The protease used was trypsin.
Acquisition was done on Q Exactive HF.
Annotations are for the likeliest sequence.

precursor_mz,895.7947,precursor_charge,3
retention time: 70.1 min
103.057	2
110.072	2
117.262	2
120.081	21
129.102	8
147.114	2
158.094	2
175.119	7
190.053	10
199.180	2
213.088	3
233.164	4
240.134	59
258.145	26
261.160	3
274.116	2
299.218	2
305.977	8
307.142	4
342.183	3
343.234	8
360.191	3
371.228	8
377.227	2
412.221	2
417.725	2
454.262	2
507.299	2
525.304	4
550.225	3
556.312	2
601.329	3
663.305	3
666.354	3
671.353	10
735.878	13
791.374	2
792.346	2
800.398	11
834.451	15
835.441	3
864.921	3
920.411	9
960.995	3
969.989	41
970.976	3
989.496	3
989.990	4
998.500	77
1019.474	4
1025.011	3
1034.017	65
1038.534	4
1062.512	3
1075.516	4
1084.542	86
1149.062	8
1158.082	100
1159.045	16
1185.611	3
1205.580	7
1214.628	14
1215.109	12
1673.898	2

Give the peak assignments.
ion	m/z
y1 +R	175.119
y6	666.354
y8 +PA	834.451
y8 2+	417.725
y10 +GF	1038.534
y11 +F	1185.611
y12 2+ +R	671.353
y13 2+ +E	735.878
y14 2+ +E	800.398
y15 2+ +E	864.921
y17 2+ +PL	969.989
y18 2+ +G	998.500
y19 2+ +A	1034.017
y20 2+ +T	1084.542
y21 2+ +F	1158.082
y22 2+ +L	1214.628
b3 +GSL	258.145
b4 +L	371.228
y1-NH3	158.094
y7-H2O 2+	360.191
y18-H2O 2+	989.496
y18-NH3 2+	989.990
y19-H2O 2+	1025.011
y21-H2O 2+	1149.062
b3-H2O	240.134
b6-H2O	601.329
a4	343.234
LF-CO internal	233.164
LF internal	261.160
immonium F	120.081

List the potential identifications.
GSLLFTAGPLEEERFGFPAFSGISR
Conf.: 0.99

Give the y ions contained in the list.
y1, y6, y8, y10, y11, y12, y13, y14, y15, y17, y18, y19, y20, y21 and y22.